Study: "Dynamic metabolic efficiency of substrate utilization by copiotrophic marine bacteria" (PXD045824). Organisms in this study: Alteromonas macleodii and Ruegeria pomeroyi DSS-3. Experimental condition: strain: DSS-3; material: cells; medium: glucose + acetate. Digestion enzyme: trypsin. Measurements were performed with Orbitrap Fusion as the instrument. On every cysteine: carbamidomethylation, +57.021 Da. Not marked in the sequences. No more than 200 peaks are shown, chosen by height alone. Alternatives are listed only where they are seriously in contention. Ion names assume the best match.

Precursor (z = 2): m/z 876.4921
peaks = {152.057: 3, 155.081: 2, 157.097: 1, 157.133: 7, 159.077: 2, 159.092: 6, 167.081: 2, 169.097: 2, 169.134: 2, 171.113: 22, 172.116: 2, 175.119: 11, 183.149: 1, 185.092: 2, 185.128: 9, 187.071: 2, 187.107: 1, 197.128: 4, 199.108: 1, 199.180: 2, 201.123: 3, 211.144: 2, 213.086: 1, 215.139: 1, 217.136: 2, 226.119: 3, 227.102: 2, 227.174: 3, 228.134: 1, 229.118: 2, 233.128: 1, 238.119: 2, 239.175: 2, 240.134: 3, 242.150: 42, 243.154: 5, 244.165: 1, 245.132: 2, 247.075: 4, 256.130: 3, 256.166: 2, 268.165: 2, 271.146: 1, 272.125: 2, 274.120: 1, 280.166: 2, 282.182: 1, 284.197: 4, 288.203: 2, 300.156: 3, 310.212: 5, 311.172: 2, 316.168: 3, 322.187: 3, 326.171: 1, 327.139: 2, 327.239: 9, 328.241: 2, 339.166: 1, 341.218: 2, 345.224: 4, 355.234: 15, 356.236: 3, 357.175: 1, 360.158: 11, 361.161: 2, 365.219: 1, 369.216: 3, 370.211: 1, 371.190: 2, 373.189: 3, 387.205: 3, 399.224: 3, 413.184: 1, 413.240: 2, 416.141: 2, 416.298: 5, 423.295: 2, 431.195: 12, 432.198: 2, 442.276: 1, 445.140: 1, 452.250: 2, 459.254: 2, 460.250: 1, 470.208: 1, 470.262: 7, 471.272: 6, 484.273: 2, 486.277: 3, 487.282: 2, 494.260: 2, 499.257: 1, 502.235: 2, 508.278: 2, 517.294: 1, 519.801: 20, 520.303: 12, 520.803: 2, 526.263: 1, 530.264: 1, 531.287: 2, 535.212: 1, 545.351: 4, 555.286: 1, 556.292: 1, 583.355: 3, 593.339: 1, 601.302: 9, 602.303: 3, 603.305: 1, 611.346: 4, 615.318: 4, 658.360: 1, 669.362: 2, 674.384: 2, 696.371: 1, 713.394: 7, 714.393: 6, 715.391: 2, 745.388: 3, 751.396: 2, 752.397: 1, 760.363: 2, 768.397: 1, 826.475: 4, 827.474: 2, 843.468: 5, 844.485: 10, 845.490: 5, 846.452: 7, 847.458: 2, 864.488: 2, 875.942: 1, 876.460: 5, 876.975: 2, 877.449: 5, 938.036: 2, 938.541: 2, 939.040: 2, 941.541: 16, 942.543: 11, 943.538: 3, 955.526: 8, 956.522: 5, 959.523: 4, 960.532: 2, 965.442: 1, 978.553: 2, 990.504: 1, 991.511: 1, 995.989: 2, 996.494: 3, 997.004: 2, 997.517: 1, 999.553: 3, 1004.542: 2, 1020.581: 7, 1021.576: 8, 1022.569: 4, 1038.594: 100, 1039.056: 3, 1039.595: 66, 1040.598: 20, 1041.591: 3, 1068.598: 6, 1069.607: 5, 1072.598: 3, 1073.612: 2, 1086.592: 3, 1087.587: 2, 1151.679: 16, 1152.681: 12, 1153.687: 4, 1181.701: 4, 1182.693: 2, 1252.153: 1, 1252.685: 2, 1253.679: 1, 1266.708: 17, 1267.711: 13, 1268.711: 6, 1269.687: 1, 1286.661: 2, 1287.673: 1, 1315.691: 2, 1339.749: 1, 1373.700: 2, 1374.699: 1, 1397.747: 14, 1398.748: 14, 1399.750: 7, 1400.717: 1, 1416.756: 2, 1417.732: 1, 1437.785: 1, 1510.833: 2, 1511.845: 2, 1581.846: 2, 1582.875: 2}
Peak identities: 155.08 is int. PG, 157.13 is int. AL-CO, 171.11 is b2, 172.12 is b2+i, 175.12 is y1, 183.15 is int. LP-CO, 185.13 is int. AL, 201.12 is int. DL-CO, 211.14 is int. LP, 217.14 is int. LM-CO, 229.12 is int. DL, 242.15 is b3, 243.15 is b3+i, 245.13 is int. LM, 247.08 is int. MD, 268.17 is int. PGL, 284.20 is int. VAL, 288.20 is y2, 300.16 is int. GLE, 316.17 is int. ALM, 326.17 is int. DLP, 327.24 is a4, 328.24 is a4+i, 355.23 is b4, 356.24 is b4+i, 360.16 is int. LMD, 361.16 is int. LMD+i, 365.22 is int. LPPG, 416.30 is y3, 431.20 is int. ALMD, 432.20 is int. ALMD+i, 471.27 is y8(2+), 486.28 is b5, 487.28 is b5+i, 494.26 is int. PPGLE, 519.80 is y9(2+), 520.30 is y9(2+)+i, 520.80 is y9(2+)+2i, 601.30 is b6, 602.30 is b6+i, 603.31 is b6+2i, 674.38 is y5, 696.37 is b7-H2O, 826.48 is y7-H2O, 827.47 is y7-H2O+i, 844.49 is y7, 845.49 is y7+i, 941.54 is y8, 942.54 is y8+i, 943.54 is y8+2i, 1020.58 is y9-H2O, 1021.58 is y9-NH3, 1038.59 is y9, 1039.60 is y9+i, 1040.60 is y9+2i, 1151.68 is y10, 1152.68 is y10+i, 1153.69 is y10+2i, 1266.71 is y11, 1267.71 is y11+i, 1268.71 is y11+2i, 1397.75 is y12, 1398.75 is y12+i, 1399.75 is y12+2i, 1510.83 is y13, 1511.85 is y13+i
Candidate peptides:
1. AVALMDLPPGLEEKIR (almost certain)
Formula: C78H134N20O23S
Intensity explained: 67%
Protein's organism: Ruegeria pomeroyi
Residues whose order the peaks leave open: A1-V2, G10-L11
Further peaks fit a co-eluting peptide: EGEPSALIELPAAAVER, 2+, precursor 876.46. Ions: 187.07 is b2, 713.39 is y7, 955.53 is y9, 1068.60 is y10, 1339.75 is y13